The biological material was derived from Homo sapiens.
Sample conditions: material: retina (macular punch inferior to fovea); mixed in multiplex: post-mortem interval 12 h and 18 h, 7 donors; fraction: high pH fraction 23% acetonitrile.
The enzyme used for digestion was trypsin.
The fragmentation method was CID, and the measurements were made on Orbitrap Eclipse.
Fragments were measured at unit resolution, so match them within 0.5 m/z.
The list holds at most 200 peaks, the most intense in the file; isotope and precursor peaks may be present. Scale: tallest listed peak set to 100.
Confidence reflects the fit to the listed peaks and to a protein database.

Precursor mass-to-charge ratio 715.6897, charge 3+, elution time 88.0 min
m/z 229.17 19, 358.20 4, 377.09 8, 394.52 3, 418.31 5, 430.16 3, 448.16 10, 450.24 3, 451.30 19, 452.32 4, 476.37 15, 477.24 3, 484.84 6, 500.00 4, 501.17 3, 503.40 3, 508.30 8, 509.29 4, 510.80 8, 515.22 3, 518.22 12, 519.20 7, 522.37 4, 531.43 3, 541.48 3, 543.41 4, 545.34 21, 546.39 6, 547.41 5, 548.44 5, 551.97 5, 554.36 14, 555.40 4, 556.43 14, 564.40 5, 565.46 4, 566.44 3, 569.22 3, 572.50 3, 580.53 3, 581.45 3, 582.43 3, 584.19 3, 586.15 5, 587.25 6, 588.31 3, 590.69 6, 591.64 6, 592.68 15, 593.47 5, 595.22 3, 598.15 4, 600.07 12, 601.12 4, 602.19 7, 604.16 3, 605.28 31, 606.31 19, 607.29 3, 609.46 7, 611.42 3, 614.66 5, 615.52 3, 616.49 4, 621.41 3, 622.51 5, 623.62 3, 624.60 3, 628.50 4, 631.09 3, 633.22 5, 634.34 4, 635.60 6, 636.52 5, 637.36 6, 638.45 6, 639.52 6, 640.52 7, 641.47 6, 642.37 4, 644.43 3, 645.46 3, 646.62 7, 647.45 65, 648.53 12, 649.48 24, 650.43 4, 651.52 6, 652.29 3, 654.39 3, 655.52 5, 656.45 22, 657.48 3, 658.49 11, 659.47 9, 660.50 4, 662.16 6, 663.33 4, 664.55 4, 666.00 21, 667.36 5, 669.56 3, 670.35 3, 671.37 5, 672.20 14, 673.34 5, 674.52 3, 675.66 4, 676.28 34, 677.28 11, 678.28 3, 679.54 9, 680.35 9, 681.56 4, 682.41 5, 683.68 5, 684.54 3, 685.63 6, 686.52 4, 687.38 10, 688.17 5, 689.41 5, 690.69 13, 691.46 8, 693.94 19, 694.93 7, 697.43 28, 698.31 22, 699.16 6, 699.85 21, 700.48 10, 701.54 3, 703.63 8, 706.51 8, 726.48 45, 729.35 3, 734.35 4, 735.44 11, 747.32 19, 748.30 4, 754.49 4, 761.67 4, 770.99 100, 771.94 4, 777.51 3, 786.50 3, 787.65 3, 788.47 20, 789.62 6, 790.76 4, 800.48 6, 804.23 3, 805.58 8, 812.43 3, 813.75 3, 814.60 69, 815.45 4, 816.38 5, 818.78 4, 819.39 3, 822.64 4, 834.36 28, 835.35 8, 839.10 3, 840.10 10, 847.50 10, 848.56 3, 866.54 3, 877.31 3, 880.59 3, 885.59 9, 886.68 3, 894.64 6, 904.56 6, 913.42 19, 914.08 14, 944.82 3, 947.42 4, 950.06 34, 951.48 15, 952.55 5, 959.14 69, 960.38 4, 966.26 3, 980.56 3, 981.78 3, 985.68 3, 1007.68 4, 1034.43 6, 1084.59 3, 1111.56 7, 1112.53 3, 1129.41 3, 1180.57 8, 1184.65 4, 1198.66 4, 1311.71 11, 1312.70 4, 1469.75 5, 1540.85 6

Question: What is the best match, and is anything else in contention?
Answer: [+304.2071]-LQLEYC[+57.0215]SLSAASC[+57.0215]EPL
Probability correct: 0.99
Other candidates: none close

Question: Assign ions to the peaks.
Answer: 770.99 [b11^2+], 814.60 [b12^2+], 959.14 [b14^2+], 647.45 [b8-18^2+], 726.48 [b10-18^2+], 676.28 [y6], 950.06 [b14-18^2+], 605.28 [y5], 834.36 [y8], 656.45 [b8^2+], 699.85 [b9^2+], 788.47 [b4], 229.17 [y2], 747.32 [y7], 476.37 [b5^2+], 951.48 [b5], 556.43 [b6^2+], 518.22 [y4], 1311.71 [b8], 677.28 [y6 13C], 735.44 [b10^2+], 885.59 [b13-18^2+], 805.58 [b12-18^2+], 835.35 [y8 13C], 1111.56 [b6], 1034.43 [y10], 1540.85 [b11], 789.62 [b4 13C], 1469.75 [b10], 952.55 [b5 13C], 418.31 [b1], 748.30 [y7 13C], 1312.70 [b8 13C], 358.20 [y3], 1198.66 [b7], 947.42 [y9], 1112.53 [b6 13C]

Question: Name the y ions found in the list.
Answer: y2, y3, y4, y5, y6, y7, y8, y9 and y10.

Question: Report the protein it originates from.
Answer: Ribonuclease inhibitor (RNH1, P13489), residues 147 to 162.